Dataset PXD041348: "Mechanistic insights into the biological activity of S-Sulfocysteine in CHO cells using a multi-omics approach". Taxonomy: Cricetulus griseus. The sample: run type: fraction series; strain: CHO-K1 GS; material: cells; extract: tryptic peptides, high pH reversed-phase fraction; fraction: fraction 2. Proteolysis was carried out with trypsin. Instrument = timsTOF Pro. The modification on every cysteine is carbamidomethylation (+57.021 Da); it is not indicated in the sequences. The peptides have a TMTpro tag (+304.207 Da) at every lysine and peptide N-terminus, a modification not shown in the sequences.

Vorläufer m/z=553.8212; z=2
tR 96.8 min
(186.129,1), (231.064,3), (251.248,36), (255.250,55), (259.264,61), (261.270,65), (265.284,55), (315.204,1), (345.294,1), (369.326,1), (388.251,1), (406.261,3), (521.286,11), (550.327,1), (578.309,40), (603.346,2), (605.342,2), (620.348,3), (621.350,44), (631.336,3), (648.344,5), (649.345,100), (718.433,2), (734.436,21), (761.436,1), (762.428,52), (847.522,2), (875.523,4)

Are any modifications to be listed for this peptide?
None to report.

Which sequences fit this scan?
- TDGALLVN | secure

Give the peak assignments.
406.261 b1 +T
521.286 b2 +D
578.309 b3 +G
649.345 b4 +A
762.428 b5 +L
631.336 b4-18
621.350 a4
734.436 a5

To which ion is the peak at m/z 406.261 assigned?
The peak at m/z 406.261 belongs to b1, i.e. the first residue (T), charge 1+.

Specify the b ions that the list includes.
b1, b2, b3, b4 and b5.

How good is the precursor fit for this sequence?
The deviation from the calculated m/z of 553.8225 is -2.3 ppm.

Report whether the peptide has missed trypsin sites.
None.